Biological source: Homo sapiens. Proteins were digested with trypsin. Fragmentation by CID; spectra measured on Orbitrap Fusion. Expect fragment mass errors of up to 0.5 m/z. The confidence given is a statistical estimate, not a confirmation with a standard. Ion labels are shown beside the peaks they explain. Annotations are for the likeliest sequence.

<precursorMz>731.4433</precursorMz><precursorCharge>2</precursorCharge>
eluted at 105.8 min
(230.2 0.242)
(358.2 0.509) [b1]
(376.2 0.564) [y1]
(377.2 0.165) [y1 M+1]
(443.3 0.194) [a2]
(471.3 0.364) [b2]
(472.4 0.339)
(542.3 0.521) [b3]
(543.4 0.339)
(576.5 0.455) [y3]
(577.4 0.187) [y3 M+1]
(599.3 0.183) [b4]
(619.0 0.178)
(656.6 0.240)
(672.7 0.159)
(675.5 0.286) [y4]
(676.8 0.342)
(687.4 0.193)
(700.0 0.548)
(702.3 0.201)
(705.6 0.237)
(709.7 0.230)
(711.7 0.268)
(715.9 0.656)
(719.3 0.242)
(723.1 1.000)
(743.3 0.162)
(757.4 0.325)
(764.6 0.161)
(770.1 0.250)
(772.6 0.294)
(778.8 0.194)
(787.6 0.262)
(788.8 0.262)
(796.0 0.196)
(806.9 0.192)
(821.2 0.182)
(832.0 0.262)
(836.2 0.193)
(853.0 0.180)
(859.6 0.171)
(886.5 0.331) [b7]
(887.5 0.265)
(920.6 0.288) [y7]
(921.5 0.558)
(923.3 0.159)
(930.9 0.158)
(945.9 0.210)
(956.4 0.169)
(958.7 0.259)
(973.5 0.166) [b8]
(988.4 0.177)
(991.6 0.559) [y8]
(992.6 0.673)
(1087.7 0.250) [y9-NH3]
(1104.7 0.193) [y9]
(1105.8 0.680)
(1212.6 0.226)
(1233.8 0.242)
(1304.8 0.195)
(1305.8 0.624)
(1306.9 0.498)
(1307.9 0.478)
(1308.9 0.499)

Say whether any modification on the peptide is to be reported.
Yes, the peptide is modified: a TMT 6/10/11-plex tag on the N-terminus and a TMT 6/10/11-plex tag on K10.

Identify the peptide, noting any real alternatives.
[TMT6plex]-QLAGGMVSLK[TMT6plex]
Certainty: high, 99%

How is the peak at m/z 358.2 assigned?
m/z 358.2 is assigned as b1, that is, the first residue (Q), charge 1+.

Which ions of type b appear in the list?
b1, b2, b3, b4, b7 and b8.